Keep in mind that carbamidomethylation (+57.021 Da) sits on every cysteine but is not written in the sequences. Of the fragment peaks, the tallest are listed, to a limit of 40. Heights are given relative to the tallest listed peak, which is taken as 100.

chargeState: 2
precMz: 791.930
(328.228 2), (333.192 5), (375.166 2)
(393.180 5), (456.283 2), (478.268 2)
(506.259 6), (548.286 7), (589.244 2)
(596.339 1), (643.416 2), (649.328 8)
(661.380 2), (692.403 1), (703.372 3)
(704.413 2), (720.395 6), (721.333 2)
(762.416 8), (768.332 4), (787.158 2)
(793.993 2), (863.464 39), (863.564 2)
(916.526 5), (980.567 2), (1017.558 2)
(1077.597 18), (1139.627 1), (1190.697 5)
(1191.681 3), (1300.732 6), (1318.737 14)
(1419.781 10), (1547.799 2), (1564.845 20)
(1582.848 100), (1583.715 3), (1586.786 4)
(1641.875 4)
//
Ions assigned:
333.192  y2 +WK
548.286  y4 +SQ
649.328  y5 +T
762.416  y6 +I
863.464  y7 +T
1077.597  y8 +K(hib)
1190.697  y9 +L
1318.737  y10 +Q
1419.781  y11 +T
393.180  b3 +YTQ
506.259  b4 +L
720.395  b5 +K(hib)
1300.732  y10-H2O
375.166  b3-H2O
703.372  b5-NH3
916.526  b7-H2O
1017.558  b8-H2O
478.268  a4
692.403  a5
1582.848  parent
456.283  internal QLK(hib)
ID: YTQLK(hib)TITSQWK
Confidence: probable, 90%
Elemental formula: C73H115N17O22; Monoisotopic mass: 1581.8403 Da; Matched intensity: 80%; Bonds covered: 9 of 11; Protein match: Methylmalonate-semialdehyde/malonate-semialdehyde dehydrogenase [acylating], mitochondrial (Aldh6a1, Q9EQ20); Taxon: Mus musculus; Observed mass: 1581.845 Da; Specificity: one end was not made by the enzyme; Residues whose order the peaks leave open: S9-Q10, W11-K12

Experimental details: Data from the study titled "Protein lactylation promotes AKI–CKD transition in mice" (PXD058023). The sample was obtained from Mus musculus. The study asks whether protein lactylation drives the transition from acute kidney injury to chronic kidney disease in mice. Severe and moderate ischemic AKI models (35 or 25 min bilateral renal ischemia) were compared, and the lactylome of kidney tissue was profiled over time after injury. Conditions of this sample: material: kidney. Protease used: trypsin. Instrument: timsTOF Pro. Peaks come from MaxQuant's processed lists, in which most multiply charged fragments are given as 1+.